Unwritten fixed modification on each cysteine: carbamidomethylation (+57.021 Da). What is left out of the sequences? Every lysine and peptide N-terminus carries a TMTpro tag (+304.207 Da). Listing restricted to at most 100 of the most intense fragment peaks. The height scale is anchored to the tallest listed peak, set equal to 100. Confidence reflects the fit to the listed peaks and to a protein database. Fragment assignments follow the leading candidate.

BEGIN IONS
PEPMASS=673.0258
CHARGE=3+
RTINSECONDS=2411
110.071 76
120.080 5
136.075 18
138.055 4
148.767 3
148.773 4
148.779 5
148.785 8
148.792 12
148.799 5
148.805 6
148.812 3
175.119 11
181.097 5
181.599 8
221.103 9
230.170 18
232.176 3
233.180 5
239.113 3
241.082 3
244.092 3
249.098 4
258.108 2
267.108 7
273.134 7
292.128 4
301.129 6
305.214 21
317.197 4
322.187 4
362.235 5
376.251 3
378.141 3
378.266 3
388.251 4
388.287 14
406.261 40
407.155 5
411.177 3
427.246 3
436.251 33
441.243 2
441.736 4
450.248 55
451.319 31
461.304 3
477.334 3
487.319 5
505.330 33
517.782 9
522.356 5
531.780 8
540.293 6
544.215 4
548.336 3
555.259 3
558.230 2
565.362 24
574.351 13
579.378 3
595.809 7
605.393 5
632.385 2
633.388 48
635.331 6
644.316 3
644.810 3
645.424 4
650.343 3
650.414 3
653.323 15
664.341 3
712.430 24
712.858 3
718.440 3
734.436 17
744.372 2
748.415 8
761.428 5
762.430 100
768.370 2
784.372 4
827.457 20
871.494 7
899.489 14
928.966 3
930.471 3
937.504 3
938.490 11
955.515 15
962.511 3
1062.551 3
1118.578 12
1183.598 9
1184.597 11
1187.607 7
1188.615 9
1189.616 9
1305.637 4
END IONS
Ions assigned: imm H = 110.071 | imm F = 120.080 | imm Y = 136.075 | internal EH-CO = 239.113 | internal QD = 244.092 | internal EH-H2O = 249.098 | internal QE = 258.108 | internal EH = 267.108 | internal HY-CO = 273.134 | internal YQ = 292.128 | internal HY = 301.129 | whole tag = 305.214 | a1 = 378.266 | b1 = 406.261 | internal YQD = 407.155 | b5-H2O(2+) = 441.243 | b5-NH3(2+) = 441.736 | b5(2+) = 450.248 | y1 = 451.319 | a2 = 477.334 | b2-H2O = 487.319 | b2 = 505.330 | b6(2+) = 531.780 | internal HYQD = 544.215 | y2-NH3 = 548.336 | internal QEHY = 558.230 | y2 = 565.362 | b7(2+) = 595.809 | a3 = 605.393 | b3 = 633.388 | b8-H2O(2+) = 644.316 | b8-NH3(2+) = 644.810 | b8(2+) = 653.323 | y3 = 712.430 | a4 = 734.436 | b4 = 762.430 | y4 = 827.457 | a5 = 871.494 | b5 = 899.489 | y5-H2O = 937.504 | y5-NH3 = 938.490 | y5 = 955.515 | b6 = 1062.551 | y6 = 1118.578 | b8 = 1305.637
Top hit: TVQEHYQDFNK (secure)
Modifications: only the fixed ones | Elemental formula: C78[13C]14H139N19[15N]4O27 | Calculated mass: 2016.0562 Da | Precursor mass error: -0.3 ppm | Intensity explained: 67% | Bonds covered: 10 of 10 | Source protein: Cytochrome P450 1A2 (Cyp1a2, P00186) | Location: 266-276 | Measured neutral mass: 2016.056 Da | Order taken from the database: none

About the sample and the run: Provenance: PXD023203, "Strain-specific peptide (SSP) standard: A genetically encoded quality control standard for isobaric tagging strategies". Organism of origin: Mus musculus. Sample details: material: liver; mixed channels: liver from 8 mouse strains (129S1/SvImJ, A/J, C57BL/6J, CAST/EiJ, NOD/ShiLtJ, NZO/HlLtJ, PWK/PhJ, WSB/EiJ). Digest: trypsin. Instrument: Orbitrap Eclipse (fragmentation by HCD).